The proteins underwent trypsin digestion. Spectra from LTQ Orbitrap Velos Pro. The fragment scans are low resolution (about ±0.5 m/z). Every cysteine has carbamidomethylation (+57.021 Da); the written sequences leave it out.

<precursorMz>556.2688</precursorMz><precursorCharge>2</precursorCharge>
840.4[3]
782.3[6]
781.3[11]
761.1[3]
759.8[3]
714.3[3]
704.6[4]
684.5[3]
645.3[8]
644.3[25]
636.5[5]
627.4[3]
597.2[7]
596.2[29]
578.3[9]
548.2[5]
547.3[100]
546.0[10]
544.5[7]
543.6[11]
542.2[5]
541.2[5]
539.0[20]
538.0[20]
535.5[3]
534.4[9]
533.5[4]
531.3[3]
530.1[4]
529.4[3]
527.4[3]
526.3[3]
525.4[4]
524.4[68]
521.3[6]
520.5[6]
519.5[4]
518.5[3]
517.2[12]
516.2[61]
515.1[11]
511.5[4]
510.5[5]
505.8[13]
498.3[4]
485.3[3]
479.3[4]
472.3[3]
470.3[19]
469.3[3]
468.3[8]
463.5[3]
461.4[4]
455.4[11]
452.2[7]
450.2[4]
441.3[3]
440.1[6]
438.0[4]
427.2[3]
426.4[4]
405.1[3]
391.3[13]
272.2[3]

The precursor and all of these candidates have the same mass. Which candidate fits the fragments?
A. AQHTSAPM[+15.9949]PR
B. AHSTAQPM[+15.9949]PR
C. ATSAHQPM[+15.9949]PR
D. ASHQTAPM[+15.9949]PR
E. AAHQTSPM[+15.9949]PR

Choice C, ATSAHQPM[+15.9949]PR.

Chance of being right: 0.99
Fragment annotation:
y2	272.2
y6++	391.3
b5-H2O	450.2
b5	468.3
b5 13C	469.3
y8++	470.3
y4	516.2
y4 13C	517.2
precursor-H2O++	547.3
b6	596.2
b6 13C	597.2
y5	644.3
y5 13C	645.3
y6	781.3
y6 13C	782.3
b8	840.4